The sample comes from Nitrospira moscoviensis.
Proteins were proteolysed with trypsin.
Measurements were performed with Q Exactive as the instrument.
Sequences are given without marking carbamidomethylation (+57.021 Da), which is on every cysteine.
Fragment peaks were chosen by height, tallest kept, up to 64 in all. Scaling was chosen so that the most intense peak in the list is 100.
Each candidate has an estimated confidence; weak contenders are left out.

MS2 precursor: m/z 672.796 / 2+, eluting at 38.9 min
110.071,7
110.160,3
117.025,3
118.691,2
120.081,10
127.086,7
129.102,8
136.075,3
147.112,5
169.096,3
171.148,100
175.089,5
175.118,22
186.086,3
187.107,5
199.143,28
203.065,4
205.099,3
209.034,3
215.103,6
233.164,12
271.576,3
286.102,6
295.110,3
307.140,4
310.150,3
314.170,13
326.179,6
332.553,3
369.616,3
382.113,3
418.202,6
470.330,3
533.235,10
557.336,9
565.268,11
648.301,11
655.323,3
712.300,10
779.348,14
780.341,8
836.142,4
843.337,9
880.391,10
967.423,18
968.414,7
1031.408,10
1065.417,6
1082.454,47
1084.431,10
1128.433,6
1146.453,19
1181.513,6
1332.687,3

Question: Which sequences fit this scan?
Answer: VVDSTMM[Oxidation]FNER
Estimated probability: 95%
Close rivals: VVDSTM[Oxidation]MFNER, 5%
Too few site-determining ions to place the modification firmly.

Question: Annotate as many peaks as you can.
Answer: [(175.118, "y1"), (418.202, "y3"), (565.268, "y4"), (712.300, "y5"), (843.337, "y6"), (1031.408, "y8"), (1146.453, "y9"), (199.143, "b2"), (314.170, "b3"), (648.301, "y5-CH4SO"), (779.348, "y6-CH4SO"), (880.391, "y7-CH4SO"), (967.423, "y8-CH4SO"), (1082.454, "y9-CH4SO"), (1128.433, "y9-H2O"), (1181.513, "y10-CH4SO"), (171.148, "a2"), (187.107, "int(VD-CO)"), (203.065, "int(DS)"), (215.103, "int(VD)"), (295.110, "int(M[Oxidation]F)"), (120.081, "immonium F")]

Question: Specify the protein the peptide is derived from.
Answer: Uncharacterized protein (NITMOv2_2235, A0A0K2GCG4), residues 53 to 63.

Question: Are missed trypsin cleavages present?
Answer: The peptide contains none.